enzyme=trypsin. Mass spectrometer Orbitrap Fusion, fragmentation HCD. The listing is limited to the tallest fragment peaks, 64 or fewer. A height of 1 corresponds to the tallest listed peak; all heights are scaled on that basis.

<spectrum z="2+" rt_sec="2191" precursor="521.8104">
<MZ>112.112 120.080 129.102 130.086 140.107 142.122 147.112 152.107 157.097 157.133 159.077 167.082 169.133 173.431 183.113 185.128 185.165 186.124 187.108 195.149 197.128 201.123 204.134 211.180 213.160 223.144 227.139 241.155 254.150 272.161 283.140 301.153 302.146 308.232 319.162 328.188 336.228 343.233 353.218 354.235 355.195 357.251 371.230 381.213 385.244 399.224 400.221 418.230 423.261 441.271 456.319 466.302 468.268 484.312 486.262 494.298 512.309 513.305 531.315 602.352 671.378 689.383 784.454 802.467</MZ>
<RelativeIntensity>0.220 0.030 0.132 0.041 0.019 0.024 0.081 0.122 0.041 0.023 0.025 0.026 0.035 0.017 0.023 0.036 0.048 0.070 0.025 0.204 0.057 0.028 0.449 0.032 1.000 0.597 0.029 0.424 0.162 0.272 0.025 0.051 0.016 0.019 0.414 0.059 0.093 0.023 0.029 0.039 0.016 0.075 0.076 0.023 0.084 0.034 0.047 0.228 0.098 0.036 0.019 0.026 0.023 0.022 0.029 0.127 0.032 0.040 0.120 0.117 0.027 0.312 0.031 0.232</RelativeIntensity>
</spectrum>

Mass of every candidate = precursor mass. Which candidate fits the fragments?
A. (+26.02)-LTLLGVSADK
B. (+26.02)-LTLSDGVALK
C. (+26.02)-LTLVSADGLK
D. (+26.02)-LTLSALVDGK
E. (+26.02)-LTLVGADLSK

Chosen: D ((+26.02)-LTLSALVDGK).

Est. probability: 90%
Annotated peaks:
a(1) 112.112
y(1)-H2O 129.102
y(1)-NH3 130.086
b(1) 140.107
y(1) 147.112
AL-CO internal 157.133
SA internal 159.077
LS-H2O internal 183.113
AL internal 185.128
y(2)-H2O 186.124
y(2)-NH3 187.108
LS internal 201.123
y(2) 204.134
a(2) 213.160
b(2)-H2O 223.144
b(2) 241.155
LSA-H2O internal 254.150
LSA internal 272.161
y(3)-H2O 301.153
y(3) 319.162
LVD internal 328.188
b(3)-H2O 336.228
b(3) 354.235
SALV internal 371.230
LSAL internal 385.244
ALVD internal 399.224
y(4)-H2O 400.221
y(4) 418.230
b(4)-H2O 423.261
b(4) 441.271
a(5) 484.312
b(5)-H2O 494.298
b(5) 512.309
y(5) 531.315
y(6) 602.352
y(7)-H2O 671.378
y(7) 689.383
y(8)-H2O 784.454
y(8) 802.467